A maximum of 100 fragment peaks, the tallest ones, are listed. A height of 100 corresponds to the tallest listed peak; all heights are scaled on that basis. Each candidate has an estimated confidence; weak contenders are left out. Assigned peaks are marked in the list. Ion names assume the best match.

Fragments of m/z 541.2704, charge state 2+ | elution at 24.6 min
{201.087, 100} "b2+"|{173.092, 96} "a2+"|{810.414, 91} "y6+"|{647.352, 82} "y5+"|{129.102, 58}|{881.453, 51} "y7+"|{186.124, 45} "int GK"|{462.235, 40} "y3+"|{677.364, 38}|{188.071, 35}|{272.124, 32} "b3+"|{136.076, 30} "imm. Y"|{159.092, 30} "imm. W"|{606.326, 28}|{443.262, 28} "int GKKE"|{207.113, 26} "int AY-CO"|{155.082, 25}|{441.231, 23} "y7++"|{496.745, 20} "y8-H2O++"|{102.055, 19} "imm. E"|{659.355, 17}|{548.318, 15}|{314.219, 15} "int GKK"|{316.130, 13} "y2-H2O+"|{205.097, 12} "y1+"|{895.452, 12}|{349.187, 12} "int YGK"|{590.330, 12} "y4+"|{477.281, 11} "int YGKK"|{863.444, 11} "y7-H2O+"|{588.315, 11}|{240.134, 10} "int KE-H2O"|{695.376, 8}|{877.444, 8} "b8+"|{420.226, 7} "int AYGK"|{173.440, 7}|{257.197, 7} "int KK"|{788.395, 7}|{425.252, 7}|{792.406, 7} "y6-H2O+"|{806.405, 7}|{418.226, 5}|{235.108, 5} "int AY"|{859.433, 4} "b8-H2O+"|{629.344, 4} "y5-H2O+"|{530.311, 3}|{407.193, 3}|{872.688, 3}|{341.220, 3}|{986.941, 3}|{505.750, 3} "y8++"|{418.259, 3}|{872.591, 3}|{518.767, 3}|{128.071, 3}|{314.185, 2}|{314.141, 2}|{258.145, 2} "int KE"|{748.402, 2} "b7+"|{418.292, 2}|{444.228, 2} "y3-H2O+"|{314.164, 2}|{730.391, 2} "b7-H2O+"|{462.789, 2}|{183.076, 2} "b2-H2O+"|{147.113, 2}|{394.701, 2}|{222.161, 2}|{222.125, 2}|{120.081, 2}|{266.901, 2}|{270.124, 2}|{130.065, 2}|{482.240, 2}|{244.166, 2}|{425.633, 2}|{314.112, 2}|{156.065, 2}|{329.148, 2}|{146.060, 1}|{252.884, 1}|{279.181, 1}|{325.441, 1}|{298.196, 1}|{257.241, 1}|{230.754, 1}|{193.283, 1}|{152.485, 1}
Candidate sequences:
1. AEAYGKKEW 99%
PTMs: none
Formula: C50H72N12O15
Monoisotopic mass: 1080.5240 Da
Error: +2.1 ppm
Bonds covered: 8 of 8
Protein's organism: Homo sapiens

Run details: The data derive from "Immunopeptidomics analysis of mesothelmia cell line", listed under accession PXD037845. Species of origin: Homo sapiens. No enzymatic digestion preceded the measurement of these peptides. Spectrometer: Orbitrap Fusion.